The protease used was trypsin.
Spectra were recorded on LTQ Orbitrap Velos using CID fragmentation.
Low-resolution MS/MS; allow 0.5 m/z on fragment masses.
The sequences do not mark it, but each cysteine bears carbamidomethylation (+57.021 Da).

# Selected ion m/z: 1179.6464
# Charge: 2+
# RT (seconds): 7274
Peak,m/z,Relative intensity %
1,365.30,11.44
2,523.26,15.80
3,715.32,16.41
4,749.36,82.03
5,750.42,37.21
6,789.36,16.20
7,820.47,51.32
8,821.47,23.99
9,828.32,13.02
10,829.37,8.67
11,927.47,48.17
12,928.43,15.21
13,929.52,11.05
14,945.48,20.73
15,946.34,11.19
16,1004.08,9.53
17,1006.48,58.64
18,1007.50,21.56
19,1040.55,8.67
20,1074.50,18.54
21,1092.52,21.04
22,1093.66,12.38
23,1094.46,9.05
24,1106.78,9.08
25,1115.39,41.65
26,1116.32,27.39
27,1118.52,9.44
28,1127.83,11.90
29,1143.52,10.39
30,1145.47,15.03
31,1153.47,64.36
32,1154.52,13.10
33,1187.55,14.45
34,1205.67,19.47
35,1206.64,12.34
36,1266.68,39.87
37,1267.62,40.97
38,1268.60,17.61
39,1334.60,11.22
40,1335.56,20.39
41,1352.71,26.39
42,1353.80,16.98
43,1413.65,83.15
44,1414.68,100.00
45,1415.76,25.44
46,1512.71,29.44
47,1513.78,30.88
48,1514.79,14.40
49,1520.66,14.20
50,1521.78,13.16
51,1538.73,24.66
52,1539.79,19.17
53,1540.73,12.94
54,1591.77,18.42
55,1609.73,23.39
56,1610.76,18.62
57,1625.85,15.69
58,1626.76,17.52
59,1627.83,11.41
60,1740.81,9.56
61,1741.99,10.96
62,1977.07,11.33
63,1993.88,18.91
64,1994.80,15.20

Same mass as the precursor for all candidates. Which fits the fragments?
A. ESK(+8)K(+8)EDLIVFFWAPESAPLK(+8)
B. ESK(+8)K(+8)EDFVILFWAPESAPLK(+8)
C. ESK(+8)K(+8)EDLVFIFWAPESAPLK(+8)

ESK(+8)K(+8)EDLVFIFWAPESAPLK(+8), candidate C.

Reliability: 0.99
Annotated peaks: 365.30 [y3]; 523.26 [y5]; 715.32 [b6-H2O]; 749.36 [y7]; 750.42 [y7 M+1]; 820.47 [y8]; 821.47 [y8 M+1]; 828.32 [b7-H2O]; 927.47 [b8-H2O]; 945.48 [b8]; 946.34 [b8 M+1]; 1006.48 [y9]; 1007.50 [y9 M+1]; 1074.50 [b9-H2O]; 1092.52 [b9]; 1093.66 [b9 M+1]; 1115.39 [y19++]; 1153.47 [y10]; 1154.52 [y10 M+1]; 1187.55 [b10-H2O]; 1205.67 [b10]; 1206.64 [b10 M+1]; 1266.68 [y11]; 1334.60 [b11-H2O]; 1335.56 [b11-NH3]; 1352.71 [b11]; 1353.80 [b11 M+1]; 1413.65 [y12]; 1512.71 [y13]; 1513.78 [y13 M+1]; 1520.66 [b12-H2O]; 1538.73 [b12]; 1539.79 [b12 M+1]; 1591.77 [b13-H2O]; 1609.73 [b13]; 1610.76 [b13 M+1]; 1625.85 [y14]; 1626.76 [y14 M+1]; 1740.81 [y15]; 1741.99 [y15 M+1]; 1993.88 [b17]; 1994.80 [b17 M+1]